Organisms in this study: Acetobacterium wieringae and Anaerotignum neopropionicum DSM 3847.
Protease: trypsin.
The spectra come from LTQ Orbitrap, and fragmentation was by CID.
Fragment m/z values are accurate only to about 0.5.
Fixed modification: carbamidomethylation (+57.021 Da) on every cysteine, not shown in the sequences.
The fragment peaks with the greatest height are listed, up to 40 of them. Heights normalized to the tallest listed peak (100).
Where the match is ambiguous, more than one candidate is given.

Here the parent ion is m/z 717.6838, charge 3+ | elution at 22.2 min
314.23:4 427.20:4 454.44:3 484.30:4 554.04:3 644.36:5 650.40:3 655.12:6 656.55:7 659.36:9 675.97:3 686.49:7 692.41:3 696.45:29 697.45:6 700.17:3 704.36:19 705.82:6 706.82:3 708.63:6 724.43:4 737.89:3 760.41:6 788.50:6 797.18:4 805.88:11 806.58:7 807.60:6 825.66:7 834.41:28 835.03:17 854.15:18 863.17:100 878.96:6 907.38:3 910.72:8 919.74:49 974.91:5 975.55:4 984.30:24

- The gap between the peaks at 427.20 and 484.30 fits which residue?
  The two peaks differ by 57.10; this matches glycine (G), residue mass 57.02.

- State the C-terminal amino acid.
  Residue: lysine (K).

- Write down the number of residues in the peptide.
  21 residues long.

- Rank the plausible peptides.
  1) ALELGGYPEDKAM(ox)TGINGGNK: very high, 99%

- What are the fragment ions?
  b3+ (314.23), b4+ (427.20), b5+ (484.30), y11++ (554.04), y7+ (659.36), y13++ (675.97), b13++ (696.45), b7+ (704.36), y14++ (724.43), y8+ (760.41), y15++ (805.88), y16++ (834.41), y17-H2O++ (854.15), y17++ (863.17), y9+ (907.38), y18++ (919.74), y19++ (984.30)

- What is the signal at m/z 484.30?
  At m/z 484.30 the ion is b5+, which denotes the first 5 residues (ALELG), charge 1+.

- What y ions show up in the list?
  y7, y8, y9, y11, y13, y14, y15, y16, y17, y18 and y19.

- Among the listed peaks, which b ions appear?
  b3, b4, b5, b7 and b13.

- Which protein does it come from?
  Hydroxylamine reductase (hcp, A0A5D0WW18, Acetobacterium wieringae), residues 319 to 339.